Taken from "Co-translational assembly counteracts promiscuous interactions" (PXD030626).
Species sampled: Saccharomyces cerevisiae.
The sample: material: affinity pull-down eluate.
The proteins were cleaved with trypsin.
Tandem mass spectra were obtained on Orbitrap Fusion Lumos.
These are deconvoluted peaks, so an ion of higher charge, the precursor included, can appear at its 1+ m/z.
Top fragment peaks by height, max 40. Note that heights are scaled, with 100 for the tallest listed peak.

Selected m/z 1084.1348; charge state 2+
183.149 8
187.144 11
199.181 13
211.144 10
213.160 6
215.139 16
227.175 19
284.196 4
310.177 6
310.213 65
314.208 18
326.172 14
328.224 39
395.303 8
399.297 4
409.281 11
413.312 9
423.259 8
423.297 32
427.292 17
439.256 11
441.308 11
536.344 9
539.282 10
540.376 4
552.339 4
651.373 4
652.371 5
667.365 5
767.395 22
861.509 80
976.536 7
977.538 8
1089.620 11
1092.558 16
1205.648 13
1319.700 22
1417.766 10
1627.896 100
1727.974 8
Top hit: IITIVPLVNDLDPLDILYK
Certainty: 99%
Modifications: none
Molecular formula: C103H171N21O29
Calculated monoisotopic mass: 2166.2552 Da
Share of listed intensity explained: 85%
Bonds covered: 12 of 18
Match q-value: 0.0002
Protein: Ribosome biogenesis protein TSR1 (TSR1, Q07381)
Precursor neutral mass: 2166.255 Da
Matched peaks: internal PL-CO (183.149), internal IT-CO (187.144), a(2) (199.181), internal PL (211.144), internal IV (213.160), internal IT (215.139), b(2) (227.175), y(2) (310.177), b(3)-H2O (310.213), internal TIV (314.208), internal LDP (326.172), b(3) (328.224), internal VPLV (409.281), a(4) (413.312), y(3) (423.259), b(4)-H2O (423.297), internal ITIV (427.292), internal LDPL (439.256), b(4) (441.308), y(4) (536.344), internal PLVND (539.282), b(5) (540.376), internal PLDIL (552.339), y(5) (651.373), internal PLVNDL (652.371), y(7) (861.509), y(8) (976.536), y(9) (1089.620), y(12) (1417.766), y(14) (1627.896), b(16)-NH3 (1727.974)